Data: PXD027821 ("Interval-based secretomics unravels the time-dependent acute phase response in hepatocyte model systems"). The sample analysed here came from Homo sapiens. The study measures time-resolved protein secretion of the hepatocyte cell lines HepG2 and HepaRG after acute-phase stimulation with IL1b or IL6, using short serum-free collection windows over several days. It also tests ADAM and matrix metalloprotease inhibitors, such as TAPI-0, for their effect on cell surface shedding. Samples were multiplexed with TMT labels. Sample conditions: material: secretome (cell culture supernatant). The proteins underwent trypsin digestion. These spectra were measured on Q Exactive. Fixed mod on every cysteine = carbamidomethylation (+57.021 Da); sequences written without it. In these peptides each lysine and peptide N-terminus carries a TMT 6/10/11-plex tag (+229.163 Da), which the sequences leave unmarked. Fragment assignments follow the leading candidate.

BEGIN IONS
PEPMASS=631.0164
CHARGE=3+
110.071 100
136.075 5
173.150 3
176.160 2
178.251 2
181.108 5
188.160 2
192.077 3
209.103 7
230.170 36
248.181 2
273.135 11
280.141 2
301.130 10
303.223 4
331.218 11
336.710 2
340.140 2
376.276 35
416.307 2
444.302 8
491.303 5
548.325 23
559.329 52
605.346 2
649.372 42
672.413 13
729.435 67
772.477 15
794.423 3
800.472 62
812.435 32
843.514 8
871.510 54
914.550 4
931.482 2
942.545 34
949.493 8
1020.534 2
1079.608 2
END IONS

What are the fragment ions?
110.071 imm(H)
136.075 imm(Y)
181.108 internal AH-CO
209.103 internal AH
230.170 cleaved tag
273.135 internal HY-CO
280.141 internal AAH
301.130 internal HY
303.223 a1
331.218 b1
376.276 y1
416.307 a2
444.302 b2
491.303 y2
548.325 y3
559.329 b3
649.372 y4
672.413 b4
729.435 b5
772.477 a6
794.423 y5-H2O
800.472 b6
812.435 y5
843.514 a7
871.510 b7
914.550 a8
931.482 y6-H2O
942.545 b8
949.493 y6
1020.534 y7
1079.608 b9

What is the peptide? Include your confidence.
TIDLGAAAHYTGDK (confidence 99%)

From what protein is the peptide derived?
Clathrin interactor 1 (CLINT1, Q14677), residues 284 to 297.

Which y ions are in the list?
y1, y2, y3, y4, y5, y6 and y7.

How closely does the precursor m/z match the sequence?
m/z calculated: 631.0157. Resulting error: +1.1 ppm.